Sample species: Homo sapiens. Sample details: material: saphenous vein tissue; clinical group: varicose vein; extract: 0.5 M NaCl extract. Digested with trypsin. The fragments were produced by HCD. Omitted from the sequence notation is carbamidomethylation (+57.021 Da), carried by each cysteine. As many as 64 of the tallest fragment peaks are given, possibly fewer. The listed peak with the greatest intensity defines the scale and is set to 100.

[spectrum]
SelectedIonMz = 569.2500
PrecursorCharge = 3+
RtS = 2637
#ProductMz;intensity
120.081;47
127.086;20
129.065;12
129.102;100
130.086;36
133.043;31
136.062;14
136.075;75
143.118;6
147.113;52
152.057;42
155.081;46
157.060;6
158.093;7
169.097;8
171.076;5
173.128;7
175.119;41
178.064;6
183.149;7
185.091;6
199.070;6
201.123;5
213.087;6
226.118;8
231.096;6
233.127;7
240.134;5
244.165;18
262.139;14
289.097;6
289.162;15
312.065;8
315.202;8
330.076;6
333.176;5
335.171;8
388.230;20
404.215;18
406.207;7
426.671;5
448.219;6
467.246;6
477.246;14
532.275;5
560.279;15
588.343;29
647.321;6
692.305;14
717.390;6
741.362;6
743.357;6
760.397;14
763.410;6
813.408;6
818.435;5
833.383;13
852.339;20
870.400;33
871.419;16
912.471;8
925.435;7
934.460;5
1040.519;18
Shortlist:
1. (+43.01)-YKAAFTECCQAADK (99%)
Mods: carbamylation on the N-terminus
Calculated monoisotopic mass: 1704.7236 Da
Precursor error: +2.7 ppm
Backbone bonds with an ion: 10 of 13
From protein: Albumin (ALB, P02768)
Species: Homo sapiens
Precursor neutral mass: 1704.728 Da
Stretches of unproven order: Y1-K2, F5-E7
Peak assignments:
120.081 → imm F
129.102 → y1-H2O
130.086 → y1-NH3
133.043 → imm C(cam)
136.075 → imm Y
147.113 → y1
262.139 → y2
333.176 → y3
335.171 → b2
404.215 → y4
406.207 → b3
426.671 → y7++
477.246 → b4
532.275 → y5
692.305 → y6
852.339 → y7